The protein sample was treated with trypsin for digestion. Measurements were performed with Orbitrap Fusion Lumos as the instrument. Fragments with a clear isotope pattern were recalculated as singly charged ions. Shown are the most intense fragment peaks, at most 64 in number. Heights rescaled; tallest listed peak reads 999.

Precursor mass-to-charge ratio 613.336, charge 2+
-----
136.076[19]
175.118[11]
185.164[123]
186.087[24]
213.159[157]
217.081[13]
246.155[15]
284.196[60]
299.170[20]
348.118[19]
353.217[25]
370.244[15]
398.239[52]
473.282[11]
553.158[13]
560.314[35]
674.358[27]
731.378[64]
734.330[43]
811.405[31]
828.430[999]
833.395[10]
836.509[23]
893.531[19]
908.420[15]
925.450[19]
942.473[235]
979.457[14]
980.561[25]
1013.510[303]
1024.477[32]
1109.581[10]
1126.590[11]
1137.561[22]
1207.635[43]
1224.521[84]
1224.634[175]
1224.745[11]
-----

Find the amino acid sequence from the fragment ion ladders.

The precursor ion at m/z 613.336 carries charge 2+, so its neutral mass is 1224.657 Da.

From the C-terminus, the y series, with water plus one proton (19.018) as its origin:
y1 175.118: +156.100 = R
y2 246.155: +71.037 = A
y4 473.282: +227.127 = possibly A + R, or L/I + N, or Q + V (order not shown)
y5 560.314: +87.032 = S
y6 674.358: +114.044 = N
y7 731.378: +57.020 = G
y8 828.430: +97.052 = P
y9 942.473: +114.043 = N
y10 1013.510: +71.037 = A
y11 1126.590: +113.080 = L/I
MH+ minus the last y ion: 99.07 = V

Stepping through the b ions from the N-terminus, beginning from a proton (1.007):
b2 213.159: +212.152 = possibly L/I + V (order not shown)
b3 284.196: +71.037 = A
b4 398.239: +114.043 = N

From these steps alone: VLANPGNS[227.127 Da]AR. Any L could be I.

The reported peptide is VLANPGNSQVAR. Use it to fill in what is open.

The gap of 227.127 is QV, calculated 227.127.
Its calculated mass is 1224.657 Da, and the precursor gives 1224.657.

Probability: 99%
Matched peaks: {"y(8)": 828.430, "y(10)": 1013.510, "y(9)": 942.473, "b(2)": 213.159, "a(2)": 185.164, "y(7)": 731.378, "b(3)": 284.196, "b(4)": 398.239, "y(5)": 560.314, "y(8)-NH3": 811.405, "y(6)": 674.358, "internal AN": 186.087, "internal LAN": 299.170, "y(9)-NH3": 925.450, "y(2)": 246.155, "a(4)": 370.244, "y(1)": 175.118, "y(11)": 1126.590, "y(4)": 473.282}